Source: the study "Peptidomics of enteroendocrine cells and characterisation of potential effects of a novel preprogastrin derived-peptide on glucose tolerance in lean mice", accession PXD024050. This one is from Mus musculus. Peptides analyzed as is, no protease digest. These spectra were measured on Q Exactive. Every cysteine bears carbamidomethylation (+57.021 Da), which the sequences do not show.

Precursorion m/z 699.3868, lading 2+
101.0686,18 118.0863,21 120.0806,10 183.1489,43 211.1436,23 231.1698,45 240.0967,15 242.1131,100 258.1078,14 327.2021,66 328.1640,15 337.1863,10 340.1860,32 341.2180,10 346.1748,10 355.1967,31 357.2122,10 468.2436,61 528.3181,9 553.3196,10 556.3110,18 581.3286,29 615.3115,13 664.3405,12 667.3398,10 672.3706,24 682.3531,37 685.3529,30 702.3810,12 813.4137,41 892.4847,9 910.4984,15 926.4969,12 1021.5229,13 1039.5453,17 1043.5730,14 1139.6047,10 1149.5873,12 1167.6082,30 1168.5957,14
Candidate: SGPLPTFPLEQLV
Probability: 99%
PTMs: none | Formula: C66H104N14O19 | Intensity explained: 70% | Bonds covered: 6 of 12 | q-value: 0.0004 | Order not shown by the fragments: S1-P3, P5-L9
Interpreted peaks:
mz,ion
118.0863,y1+
120.0806,Imm-F
231.1698,y2+
242.1131,b3+
327.2021,a4+
328.1640,internal PTF-H2O
337.1863,b4-H2O+
340.1860,internal PLE
341.2180,y3-H2O+
346.1748,internal PTF
355.1967,b4+
468.2436,internal PLEQ
556.3110,internal PLPTF
581.3286,internal PLEQL
682.3531,b7-H2O+
685.3529,internal PTFPLE
892.4847,b9-H2O+
910.4984,b9+
1021.5229,b10-H2O+
1039.5453,b10+
1043.5730,y9+
1139.6047,a11+
1149.5873,b11-H2O+
1167.6082,b11+